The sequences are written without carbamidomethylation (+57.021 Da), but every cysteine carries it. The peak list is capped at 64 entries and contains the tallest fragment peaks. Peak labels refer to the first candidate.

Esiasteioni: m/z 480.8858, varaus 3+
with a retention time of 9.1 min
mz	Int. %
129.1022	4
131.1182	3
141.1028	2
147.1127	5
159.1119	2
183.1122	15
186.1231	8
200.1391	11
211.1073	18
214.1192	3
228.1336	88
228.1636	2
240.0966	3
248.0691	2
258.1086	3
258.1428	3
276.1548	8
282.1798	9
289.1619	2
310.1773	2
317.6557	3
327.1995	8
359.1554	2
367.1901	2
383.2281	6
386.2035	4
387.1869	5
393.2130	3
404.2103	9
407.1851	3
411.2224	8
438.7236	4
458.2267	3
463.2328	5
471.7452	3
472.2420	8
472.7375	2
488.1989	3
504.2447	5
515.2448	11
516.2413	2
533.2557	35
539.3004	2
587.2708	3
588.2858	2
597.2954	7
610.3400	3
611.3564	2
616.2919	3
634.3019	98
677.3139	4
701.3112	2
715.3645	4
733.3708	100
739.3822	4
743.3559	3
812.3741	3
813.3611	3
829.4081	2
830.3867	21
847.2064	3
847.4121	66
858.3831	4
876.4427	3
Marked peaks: y2 (289.1619), y4 (539.3004), y5 (610.3400), y6 (739.3822), y7 (876.4427), y7^2 (438.7236), y8^2 (504.2447), y10^2 (597.2954), y11^2 (677.3139), b2 (248.0691), y10-H2O^2 (588.2858)
Top hit: SCSVMHEALHNR [0.90]
Molecular formula: C57H93N21O19S2; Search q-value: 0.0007; Organism: Homo sapiens; Peptide ends: one end was not made by the enzyme; Order taken from the database: S3-V4, L9-H10, N11-R12

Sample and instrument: The specimen is from Homo sapiens. Sample conditions: material: colon biopsy tissue; clinical group: severe ulcerative colitis; treatment: none (no infliximab history). Digestion protease: trypsin. The instrument was Orbitrap Exploris 480, and the fragmentation method was HCD.